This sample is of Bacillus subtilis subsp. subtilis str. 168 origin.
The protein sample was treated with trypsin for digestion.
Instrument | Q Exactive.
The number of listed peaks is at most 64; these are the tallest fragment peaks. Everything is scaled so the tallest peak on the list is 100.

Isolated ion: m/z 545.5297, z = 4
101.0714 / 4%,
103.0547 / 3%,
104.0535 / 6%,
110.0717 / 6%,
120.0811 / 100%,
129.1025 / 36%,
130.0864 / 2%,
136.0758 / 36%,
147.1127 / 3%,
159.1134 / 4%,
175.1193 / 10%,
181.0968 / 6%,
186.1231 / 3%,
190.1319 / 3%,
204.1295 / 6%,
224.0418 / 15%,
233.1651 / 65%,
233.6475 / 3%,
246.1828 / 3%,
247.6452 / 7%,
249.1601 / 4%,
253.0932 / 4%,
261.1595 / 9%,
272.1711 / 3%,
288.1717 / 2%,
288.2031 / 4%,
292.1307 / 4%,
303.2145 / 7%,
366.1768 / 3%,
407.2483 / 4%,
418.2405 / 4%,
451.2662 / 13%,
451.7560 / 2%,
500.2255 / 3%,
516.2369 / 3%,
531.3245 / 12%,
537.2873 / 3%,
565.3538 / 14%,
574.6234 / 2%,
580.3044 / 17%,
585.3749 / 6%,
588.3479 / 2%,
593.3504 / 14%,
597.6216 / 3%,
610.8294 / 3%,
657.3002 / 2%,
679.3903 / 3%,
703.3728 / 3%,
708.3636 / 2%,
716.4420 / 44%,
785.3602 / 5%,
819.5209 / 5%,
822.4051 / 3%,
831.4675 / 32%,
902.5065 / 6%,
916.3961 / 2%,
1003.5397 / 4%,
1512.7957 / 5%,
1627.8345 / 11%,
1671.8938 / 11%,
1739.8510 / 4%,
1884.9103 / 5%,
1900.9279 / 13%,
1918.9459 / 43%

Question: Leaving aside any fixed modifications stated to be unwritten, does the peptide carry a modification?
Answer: Yes, deamidation on N12.

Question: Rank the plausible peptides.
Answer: FIYQDHIQMTAN[Deamidated]GKIDRK (confidence 99%)

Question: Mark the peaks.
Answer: Imm-Q at 101.0714 | Imm-M at 104.0535 | Imm-H at 110.0717 | Imm-F at 120.0811 | y1-H2O at 129.1025 | y1-NH3 at 130.0864 | Imm-Y at 136.0758 | y1 at 147.1127 | internal GK at 186.1231 | a2 at 233.1651 | internal DH at 253.0932 | b2 at 261.1595 | internal YQ at 292.1307 | y2 at 303.2145 | internal DHI at 366.1768 | y3 at 418.2405 | y8^2+ at 451.7560 | y4 at 531.3245 | y6 at 716.4420 | y7 at 831.4675 | y8 at 902.5065 | y13 at 1512.7957 | y14 at 1627.8345 | y16-H2O at 1900.9279 | y16 at 1918.9459

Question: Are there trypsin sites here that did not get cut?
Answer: 2; cleavage was missed after K14 and R17.